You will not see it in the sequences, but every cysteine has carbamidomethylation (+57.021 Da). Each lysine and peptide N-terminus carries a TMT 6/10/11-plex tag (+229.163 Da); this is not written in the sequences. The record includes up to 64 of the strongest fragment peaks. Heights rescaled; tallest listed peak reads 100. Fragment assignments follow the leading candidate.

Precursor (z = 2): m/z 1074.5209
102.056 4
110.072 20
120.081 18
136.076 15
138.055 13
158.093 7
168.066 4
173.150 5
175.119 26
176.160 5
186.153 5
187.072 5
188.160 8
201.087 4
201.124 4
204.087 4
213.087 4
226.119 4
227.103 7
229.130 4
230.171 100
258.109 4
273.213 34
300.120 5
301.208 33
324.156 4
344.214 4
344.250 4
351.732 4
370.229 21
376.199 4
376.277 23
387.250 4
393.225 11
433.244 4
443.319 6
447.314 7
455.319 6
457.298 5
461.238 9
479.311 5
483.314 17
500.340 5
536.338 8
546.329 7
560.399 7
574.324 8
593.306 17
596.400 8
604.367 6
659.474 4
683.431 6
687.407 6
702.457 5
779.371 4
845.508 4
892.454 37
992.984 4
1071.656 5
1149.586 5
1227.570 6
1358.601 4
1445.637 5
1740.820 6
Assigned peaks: y1 = 175.119, y3 = 393.225, y5 = 593.306, y7 = 779.371, y8 = 892.454, y11 = 1227.570, b1 = 301.208, b2 = 461.238, b3 = 574.324, b4 = 687.407, y1-NH3 = 158.093, y2-NH3 = 229.130, y3-NH3 = 376.199, a1 = 273.213, a2 = 433.244, a3 = 546.329, int. GEA = 258.109, imm. E = 102.056, imm. F = 120.081, imm. Y = 136.076, whole tag = 230.171
Potential peptides:
1) ACLISM[+15.9949]GYDLGEAEFAR | 99%
Theoretical neutral mass: 2147.0230 Da | Precursor mass error: +2.0 ppm | Explained intensity: 56% | Taxon: Mus musculus | Order not fixed by the main ion series: S5-M6, G7-D9, G11-E12, A13-E14, F15-A16

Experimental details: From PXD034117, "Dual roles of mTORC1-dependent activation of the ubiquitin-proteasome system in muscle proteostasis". Organism of origin: Mus musculus. Experimental condition: material: skeletal muscle. Proteins were subjected to digestion with trypsin. The instrument used was Q Exactive HF.